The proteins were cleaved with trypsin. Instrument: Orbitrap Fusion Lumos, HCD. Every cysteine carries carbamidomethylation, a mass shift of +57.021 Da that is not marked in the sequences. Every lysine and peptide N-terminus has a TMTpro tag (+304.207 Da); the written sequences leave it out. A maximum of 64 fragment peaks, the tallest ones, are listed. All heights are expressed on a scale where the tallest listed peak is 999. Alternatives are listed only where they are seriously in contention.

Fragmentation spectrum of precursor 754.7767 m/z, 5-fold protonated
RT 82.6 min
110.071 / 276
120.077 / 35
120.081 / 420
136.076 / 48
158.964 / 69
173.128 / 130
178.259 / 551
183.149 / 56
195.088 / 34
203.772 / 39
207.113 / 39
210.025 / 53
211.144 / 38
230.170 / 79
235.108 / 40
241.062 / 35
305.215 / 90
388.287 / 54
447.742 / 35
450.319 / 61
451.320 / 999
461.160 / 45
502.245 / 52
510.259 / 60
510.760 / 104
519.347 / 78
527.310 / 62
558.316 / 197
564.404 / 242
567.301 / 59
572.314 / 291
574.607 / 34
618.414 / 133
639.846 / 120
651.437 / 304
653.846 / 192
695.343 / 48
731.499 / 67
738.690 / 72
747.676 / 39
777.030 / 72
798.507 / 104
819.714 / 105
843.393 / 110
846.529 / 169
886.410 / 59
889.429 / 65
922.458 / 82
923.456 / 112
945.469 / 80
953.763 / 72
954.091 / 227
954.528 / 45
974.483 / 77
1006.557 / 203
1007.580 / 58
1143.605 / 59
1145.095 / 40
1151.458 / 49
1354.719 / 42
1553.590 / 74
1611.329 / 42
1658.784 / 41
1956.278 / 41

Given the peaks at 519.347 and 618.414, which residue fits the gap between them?
The gap comes to 99.067. The residue that fits is valine (V), residue mass 99.068.

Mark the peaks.
451.320 y1 +K
564.404 y2 +I
651.437 y3 +S
798.507 y4 +F
519.347 b2 +TL
618.414 b3 +V
731.499 b4 +L
846.529 b5 +D
1006.557 b6 +C
572.314 b7++ +H
653.846 b8++ +Y
945.469 b13++
695.343 b15+++ +GH
819.714 b18+++ +EDE
843.393 b19+++ +A
886.410 b20+++ +E
953.763 b22+++ +SD
195.088 internal GH
207.113 internal FS-CO
235.108 internal FS
461.160 internal CHY
110.071 Imm-H
120.081 Imm-F
136.076 Imm-Y
305.215 tag ion
954.091 b22+++ M+1

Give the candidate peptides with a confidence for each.
TLVLDCHYPEDEIGHEDEAESDIFSIK
Probability: 0.99

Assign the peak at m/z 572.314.
Identity of m/z 572.314: b7++ - the first 7 residues (TLVLDCH), charge 2+.

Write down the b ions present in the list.
b2, b3, b4, b5, b6, b7, b8, b13, b15, b18, b19, b20 and b22.

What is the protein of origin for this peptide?
Complement component 1 Q subcomponent-binding protein, mitochondrial (C1qbp, O35658), residues 177 to 203.

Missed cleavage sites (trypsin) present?
No site was missed.